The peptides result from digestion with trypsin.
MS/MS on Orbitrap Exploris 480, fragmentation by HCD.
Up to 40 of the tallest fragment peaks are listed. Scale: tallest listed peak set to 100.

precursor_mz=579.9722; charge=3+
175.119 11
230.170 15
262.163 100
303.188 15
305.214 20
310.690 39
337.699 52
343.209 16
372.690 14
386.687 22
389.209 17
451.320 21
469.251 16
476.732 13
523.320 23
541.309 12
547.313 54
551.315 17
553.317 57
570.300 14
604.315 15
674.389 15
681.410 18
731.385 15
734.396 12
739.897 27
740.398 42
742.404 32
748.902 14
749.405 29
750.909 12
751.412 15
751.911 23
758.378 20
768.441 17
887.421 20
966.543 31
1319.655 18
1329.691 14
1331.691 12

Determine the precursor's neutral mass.
1736.895 Da, calculated as (m/z − 1.00728) × 3.

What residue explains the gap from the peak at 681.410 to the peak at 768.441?
A difference of 87.031 is observed; it matches serine (S), residue mass 87.032.

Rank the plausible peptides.
(tmtpro)-SGRS(ph)PTSTEK(tmtpro)
Match confidence: high, 99%

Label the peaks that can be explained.
451.320 → y1
681.410 → y3
768.441 → y4
966.543 → y6
303.188 → b3(2+)
386.687 → b4(2+)
751.412 → y4-NH3
674.389 → b4-H3PO4
337.699 → b4-H3PO4(2+)
476.732 → b6-H2O(2+)
547.313 → parent-H3PO4(3+)
305.214 → tag ion

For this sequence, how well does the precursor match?
With a calculated m/z of 579.9725, the error comes to -0.4 ppm.

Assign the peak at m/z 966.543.
m/z 966.543 corresponds to y6, i.e. the last 6 residues (PTSTEK), charge 1+.

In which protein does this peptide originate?
Pleckstrin homology domain-containing family G member 3 (PLEKHG3, A1L390), residues 485 to 494.